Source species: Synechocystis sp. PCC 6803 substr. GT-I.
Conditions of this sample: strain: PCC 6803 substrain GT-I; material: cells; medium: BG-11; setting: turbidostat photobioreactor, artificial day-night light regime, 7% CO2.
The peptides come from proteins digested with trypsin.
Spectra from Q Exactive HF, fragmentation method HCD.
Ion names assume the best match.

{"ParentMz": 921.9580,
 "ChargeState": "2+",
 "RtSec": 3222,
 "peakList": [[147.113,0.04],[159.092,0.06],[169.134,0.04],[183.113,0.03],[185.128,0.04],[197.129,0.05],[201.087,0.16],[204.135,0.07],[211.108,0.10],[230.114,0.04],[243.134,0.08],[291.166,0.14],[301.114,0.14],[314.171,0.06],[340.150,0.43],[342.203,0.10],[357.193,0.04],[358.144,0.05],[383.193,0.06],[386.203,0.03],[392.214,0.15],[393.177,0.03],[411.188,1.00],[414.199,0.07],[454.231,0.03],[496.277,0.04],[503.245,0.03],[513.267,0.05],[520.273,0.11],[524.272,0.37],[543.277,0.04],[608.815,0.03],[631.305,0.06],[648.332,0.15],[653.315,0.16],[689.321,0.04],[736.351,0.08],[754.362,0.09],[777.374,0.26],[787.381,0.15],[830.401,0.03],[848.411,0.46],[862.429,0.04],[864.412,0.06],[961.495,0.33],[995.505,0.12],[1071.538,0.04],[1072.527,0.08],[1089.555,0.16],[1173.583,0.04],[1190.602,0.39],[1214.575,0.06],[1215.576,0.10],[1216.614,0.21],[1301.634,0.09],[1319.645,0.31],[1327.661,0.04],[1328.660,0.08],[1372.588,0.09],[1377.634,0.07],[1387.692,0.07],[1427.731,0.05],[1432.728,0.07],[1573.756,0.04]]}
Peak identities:
mz,ion
147.113,y1
204.135,y2
291.166,y3
392.214,y4
520.273,y5
648.332,y6
777.374,y7
848.411,y8
961.495,y9
1089.555,y10
1190.602,y11
1319.645,y12
1432.728,y13
211.108,b2
340.150,b3
411.188,b4
524.272,b5
653.315,b6
754.362,b7
995.505,b9
503.245,y5-NH3
631.305,y6-NH3
830.401,y8-H2O
1071.538,y10-H2O
1072.527,y10-NH3
1173.583,y11-NH3
1301.634,y12-H2O
393.177,b4-H2O
736.351,b7-H2O
864.412,b8-H2O
183.113,a2
383.193,a4
496.277,a5
185.128,internal AL
201.087,internal EA
230.114,internal TQ
243.134,internal LE
314.171,internal EAL
Rank 1: [Gln->pyro-Glu]-QVEALETQLAEQQTSGK
Conf.: 0.99
Modified residues: cyclisation to pyroglutamate on the N-terminus; Calculated mass: 1841.9007 Da; Precursor error: +0.4 ppm; Explained intensity: 77%; Bond coverage: 15 of 16; Source protein: Chaperone protein ClpB 2 (clpB2, P74361); Location: 514-530; Protein's organism: Synechocystis sp.; Observed mass: 1841.901 Da; Stretches of unproven order: Q1-V2